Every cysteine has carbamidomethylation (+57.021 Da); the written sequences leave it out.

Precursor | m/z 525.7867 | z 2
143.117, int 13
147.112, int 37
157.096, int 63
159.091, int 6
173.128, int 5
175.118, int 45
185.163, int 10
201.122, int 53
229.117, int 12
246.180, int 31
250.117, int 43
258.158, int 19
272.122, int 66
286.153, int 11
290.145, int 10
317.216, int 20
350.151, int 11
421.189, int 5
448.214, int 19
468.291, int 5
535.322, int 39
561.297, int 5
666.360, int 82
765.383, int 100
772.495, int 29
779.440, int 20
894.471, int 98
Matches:
1) GVDLMFAAVK	0.99
Modified residues: none
Precursor mass error: +0.9 ppm
Bonds covered: 7 of 9
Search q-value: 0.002
Order not fixed by the main ion series: G1-V2, F6-A7
Annotated peaks: 147.112 (y1), 157.096 (b2), 201.122 (internal-DL-CO), 229.117 (internal-DL), 246.180 (y2), 272.122 (b3), 317.216 (y3), 350.151 (internal-MFA), 421.189 (internal-MFAA), 535.322 (y5), 666.360 (y6), 779.440 (y7), 894.471 (y8)

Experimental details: Sample conditions: organism: Homo sapiens; material: dental calculus (archaeological); extract: SP3 protein extraction, trypsin digest. Digest: trypsin. Mass spectrometer: Q Exactive.